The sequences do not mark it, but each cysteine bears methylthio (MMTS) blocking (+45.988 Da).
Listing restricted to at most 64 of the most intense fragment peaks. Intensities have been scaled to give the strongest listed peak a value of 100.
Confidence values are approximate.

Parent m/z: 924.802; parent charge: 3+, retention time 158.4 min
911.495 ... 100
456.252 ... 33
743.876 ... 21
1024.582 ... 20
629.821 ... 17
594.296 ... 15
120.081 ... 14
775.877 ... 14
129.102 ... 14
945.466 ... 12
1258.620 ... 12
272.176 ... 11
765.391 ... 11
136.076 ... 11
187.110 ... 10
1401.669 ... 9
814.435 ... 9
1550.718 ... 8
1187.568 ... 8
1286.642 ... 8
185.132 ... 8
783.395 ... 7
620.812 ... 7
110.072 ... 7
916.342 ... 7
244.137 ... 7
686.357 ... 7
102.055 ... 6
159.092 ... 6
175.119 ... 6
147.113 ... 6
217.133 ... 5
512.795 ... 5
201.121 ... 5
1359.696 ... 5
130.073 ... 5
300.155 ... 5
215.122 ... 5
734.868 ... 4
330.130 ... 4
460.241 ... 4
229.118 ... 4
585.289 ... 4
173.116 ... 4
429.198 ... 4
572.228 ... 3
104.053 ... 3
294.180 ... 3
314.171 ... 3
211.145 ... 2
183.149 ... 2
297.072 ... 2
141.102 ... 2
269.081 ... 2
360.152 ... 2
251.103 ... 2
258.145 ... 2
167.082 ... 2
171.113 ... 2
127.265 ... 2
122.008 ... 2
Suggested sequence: KDGNASGTTLLEALDCILPPTRPTDK 0.90
Molecular formula: C117H198N32O41S2; Bonds covered: 10 of 25; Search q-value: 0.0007; Neutral mass: 2771.384 Da; Residues the ladder does not order: K1-L10, L11-E12, C16-I17, P20-R22, P23-D25
Peak labels:
102.06,immonium E
129.10,y1-H2O
147.11,y1
183.15,internal LP-CO
211.15,internal LP
229.12,internal LD
300.16,y5-NH3^2
314.17,internal LEA
429.20,internal EALD
456.25,y8^2
460.24,y4
512.80,y9^2
585.29,b12-H2O^2
594.30,b12^2
620.81,b13-H2O^2
629.82,b13^2
686.36,b14^2
734.87,b15-H2O^2
743.88,b15^2
814.44,y7
911.50,y8
945.47,b10
1024.58,y9
1187.57,b12
1258.62,b13
1286.64,y11
1401.67,y12

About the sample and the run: Biological source: Gallus gallus. Experimental condition: strain: specific-pathogen-free White Leghorn; material: spleen; time: 4 days post-infection. The proteins were cleaved with trypsin. Acquisition instrument: Q Exactive.